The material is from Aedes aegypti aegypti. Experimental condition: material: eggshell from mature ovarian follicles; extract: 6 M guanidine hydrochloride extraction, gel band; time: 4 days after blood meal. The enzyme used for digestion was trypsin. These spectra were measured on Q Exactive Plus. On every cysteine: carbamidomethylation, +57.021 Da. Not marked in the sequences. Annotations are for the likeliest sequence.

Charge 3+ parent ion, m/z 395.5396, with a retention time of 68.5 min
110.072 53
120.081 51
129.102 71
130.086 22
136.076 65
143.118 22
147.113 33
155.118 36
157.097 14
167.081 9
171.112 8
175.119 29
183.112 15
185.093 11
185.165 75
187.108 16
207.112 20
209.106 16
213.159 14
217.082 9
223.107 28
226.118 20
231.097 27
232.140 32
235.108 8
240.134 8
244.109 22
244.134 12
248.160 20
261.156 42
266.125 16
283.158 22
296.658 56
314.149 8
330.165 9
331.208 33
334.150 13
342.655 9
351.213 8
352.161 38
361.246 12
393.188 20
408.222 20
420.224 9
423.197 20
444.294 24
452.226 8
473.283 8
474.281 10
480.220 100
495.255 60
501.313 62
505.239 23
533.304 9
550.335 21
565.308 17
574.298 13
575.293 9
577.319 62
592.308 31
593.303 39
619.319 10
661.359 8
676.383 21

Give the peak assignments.
  147.113 y1+
  261.156 y2+
  408.222 y3+
  495.255 y4+
  592.308 y5+
  296.658 y5++
  352.161 b3+
  423.197 b4+
  480.220 b5+
  593.303 b6+
  129.102 y1-H2O+
  130.086 y1-NH3+
  574.298 y5-H2O+
  334.150 b3-H2O+
  575.293 b6-H2O+
  187.108 a2+
  452.226 a5+
  565.308 a6+
  266.125 internal-HAG
  110.072 immonium H
  120.081 immonium F

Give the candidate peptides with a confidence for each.
1) DVHAGLPSFNK (firm)

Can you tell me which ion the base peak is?
For m/z 480.220, the assignment is b5+: the first 5 residues (DVHAG), charge 1+.

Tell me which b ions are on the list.
b3, b4, b5 and b6.